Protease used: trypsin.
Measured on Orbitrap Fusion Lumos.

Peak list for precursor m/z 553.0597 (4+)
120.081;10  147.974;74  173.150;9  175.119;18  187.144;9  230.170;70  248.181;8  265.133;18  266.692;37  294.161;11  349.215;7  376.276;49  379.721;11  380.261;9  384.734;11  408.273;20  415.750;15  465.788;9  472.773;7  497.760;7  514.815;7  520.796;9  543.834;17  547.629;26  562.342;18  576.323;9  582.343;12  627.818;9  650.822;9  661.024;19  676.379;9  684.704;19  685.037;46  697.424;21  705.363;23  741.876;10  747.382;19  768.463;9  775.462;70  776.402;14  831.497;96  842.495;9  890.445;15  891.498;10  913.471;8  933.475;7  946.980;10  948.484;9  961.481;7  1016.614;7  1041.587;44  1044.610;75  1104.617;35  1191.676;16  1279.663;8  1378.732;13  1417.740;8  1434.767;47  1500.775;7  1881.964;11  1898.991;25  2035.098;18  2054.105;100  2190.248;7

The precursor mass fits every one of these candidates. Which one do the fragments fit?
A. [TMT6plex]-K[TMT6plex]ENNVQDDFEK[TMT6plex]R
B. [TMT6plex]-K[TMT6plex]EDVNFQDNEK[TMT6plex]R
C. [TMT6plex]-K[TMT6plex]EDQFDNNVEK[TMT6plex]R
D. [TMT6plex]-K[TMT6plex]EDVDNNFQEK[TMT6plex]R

Choose B, [TMT6plex]-K[TMT6plex]EDVNFQDNEK[TMT6plex]R. How many b and y ions match? 5 for A, 12 for B, 6 for C and 8 for D.

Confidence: high, 99%
Fragment ions: b3 (831.497), b5 (1044.610), y4 (775.462), intact tag (230.170), b8 (1434.767), y2^2 (266.692), y10^2 (747.382), b11 (2035.098), y1 (175.119), b6 (1191.676), y9 (1378.732), y4-NH3^2 (379.721), imm F (120.081), b4^2 (465.788), y8 (1279.663), b8-NH3 (1417.740), a5 (1016.614)